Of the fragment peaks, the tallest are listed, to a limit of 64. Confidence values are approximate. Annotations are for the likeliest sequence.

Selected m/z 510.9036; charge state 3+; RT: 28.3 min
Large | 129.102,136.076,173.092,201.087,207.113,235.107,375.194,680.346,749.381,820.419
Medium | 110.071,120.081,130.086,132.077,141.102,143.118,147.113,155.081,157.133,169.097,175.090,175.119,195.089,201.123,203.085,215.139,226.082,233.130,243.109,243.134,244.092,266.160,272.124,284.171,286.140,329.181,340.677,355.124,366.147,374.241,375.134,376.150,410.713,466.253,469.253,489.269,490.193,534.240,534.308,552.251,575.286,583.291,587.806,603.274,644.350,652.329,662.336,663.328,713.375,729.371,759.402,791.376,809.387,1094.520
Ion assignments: 136.076 -> immonium Y, 207.113 -> a2, 680.346 -> y7, 129.102 -> y1-H2O, 235.107 -> b2, 147.113 -> y1, 110.071 -> immonium H, 244.092 -> int. AGD, 130.086 -> y1-NH3, 375.134 -> int. MAGD, 791.376 -> y8-H2O, 809.387 -> y8, 284.171 -> y2, 340.677 -> y7(2+), 469.253 -> y5, 583.291 -> y6, 534.240 -> int. PNGGAH, 366.147 -> b3, 286.140 -> int. GDI, 1094.520 -> y11, 266.160 -> y2-H2O
Leading candidate: AYMAGDIEPNGGAHK - high, 99%
Mods: none; Theoretical neutral mass: 1529.6933 Da; Explained intensity: 40%; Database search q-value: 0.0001; Neutral mass: 1529.689 Da

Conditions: The biological material was derived from Moorella thermoacetica ATCC 39073. Protease used: trypsin. Instrument: Exactive Plus, HCD.